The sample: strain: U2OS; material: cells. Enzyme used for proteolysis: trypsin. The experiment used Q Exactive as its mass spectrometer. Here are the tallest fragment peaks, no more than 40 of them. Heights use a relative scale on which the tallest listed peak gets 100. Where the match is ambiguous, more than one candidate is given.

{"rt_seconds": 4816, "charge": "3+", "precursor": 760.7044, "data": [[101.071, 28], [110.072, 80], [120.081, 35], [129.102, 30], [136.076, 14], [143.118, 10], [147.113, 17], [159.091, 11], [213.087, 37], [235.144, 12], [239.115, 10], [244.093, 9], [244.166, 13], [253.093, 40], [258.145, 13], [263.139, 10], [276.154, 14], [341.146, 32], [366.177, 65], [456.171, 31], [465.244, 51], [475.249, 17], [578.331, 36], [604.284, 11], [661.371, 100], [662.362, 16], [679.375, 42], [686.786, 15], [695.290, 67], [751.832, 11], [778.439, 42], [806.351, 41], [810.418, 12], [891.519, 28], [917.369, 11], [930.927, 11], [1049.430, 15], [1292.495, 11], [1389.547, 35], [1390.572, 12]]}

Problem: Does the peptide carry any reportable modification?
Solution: No reportable modification.

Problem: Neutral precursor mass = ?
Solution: 2279.091 Da. Working: subtract the proton mass 1.00728 from the m/z, then multiply by 3.

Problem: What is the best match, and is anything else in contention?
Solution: DHIVLTVLPDQDQSDEAQEK (99%)

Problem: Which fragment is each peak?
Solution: imm(Q) 101.071, imm(H) 110.072, y1-H2O 129.102, y1 147.113, int(PD) 213.087, int(DQ) 244.093, b2 253.093, y2-H2O 258.145, y2 276.154, int(PDQ) 341.146, b3 366.177, int(PDQD) 456.171, b4 465.244, y4 475.249, b5 578.331, y5 604.284, b6-H2O 661.371, b6 679.375, y12-NH3^2 686.786, y12^2 695.290, y13^2 751.832, b7 778.439, y7 806.351, b8 891.519, y8-NH3 917.369, y9 1049.430

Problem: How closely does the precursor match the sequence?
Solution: The error is -0.2 ppm, given a calculated m/z of 760.7045.